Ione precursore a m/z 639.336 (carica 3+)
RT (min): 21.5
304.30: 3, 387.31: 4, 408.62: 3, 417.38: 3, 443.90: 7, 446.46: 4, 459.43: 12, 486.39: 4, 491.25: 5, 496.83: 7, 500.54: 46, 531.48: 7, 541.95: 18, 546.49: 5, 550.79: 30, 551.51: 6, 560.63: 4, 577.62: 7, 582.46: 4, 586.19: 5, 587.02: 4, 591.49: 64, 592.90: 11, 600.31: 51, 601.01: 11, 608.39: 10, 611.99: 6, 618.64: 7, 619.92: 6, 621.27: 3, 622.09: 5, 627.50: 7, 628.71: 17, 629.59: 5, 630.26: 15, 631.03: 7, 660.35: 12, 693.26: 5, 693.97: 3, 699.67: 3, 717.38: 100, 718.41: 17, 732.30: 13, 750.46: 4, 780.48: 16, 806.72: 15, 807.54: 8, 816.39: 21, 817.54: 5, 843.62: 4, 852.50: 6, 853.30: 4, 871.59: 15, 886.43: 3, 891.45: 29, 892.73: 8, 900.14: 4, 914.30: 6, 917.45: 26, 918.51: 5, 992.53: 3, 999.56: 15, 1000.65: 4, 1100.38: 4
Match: VLDRTM[Oxidation]PGITVGENIER, secure
PTMs: oxidation on M6
Elemental formula: C80H138N24O28S
Theoretical neutral mass: 1914.9833 Da
Intensity explained: 68%
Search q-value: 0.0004
Neutral mass: 1914.986 Da
Termini: one end was not made by the enzyme
Marked peaks:
304.30 y2+
417.38 y3+
660.35 y5+
717.38 y6+
816.39 y7+
917.45 y8+
459.43 y8++
592.90 y11++
852.50 y15++
732.30 b6+
886.43 b8+
443.90 b8++
999.56 b9+
500.54 b9++
550.79 b10++
600.31 b11++
628.71 b12++
750.46 b14++
806.72 b15++
871.59 b16++
541.95 b10-H2O++
591.49 b11-H2O++
718.41 y6+ 13C
817.54 y7+ 13C
918.51 y8+ 13C
1000.65 b9+ 13C

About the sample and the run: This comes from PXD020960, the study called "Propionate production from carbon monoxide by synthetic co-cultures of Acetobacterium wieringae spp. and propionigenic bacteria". Organisms in this study: Acetobacterium wieringae and Anaerotignum neopropionicum DSM 3847. Sample conditions: strain: Acetobacterium wieringae strain JM + Anaerotignum neopropionicum DSM 3847; material: cell pellet; treatment: carbon monoxide with 20 mM acetate; medium: basal medium with 1 mM formate, 0.1 g/L yeast extract, 20 mM acetate, CO/N2/CO2 (50:30:20) headspace; time: day 4; extract: SDS lysate, in-gel trypsin digest; fraction: gel slice 2. enzyme=trypsin. The mass spectrometer used was LTQ Orbitrap, with CID as the fragmentation method. MS2 resolution: low (0.5 m/z tolerance).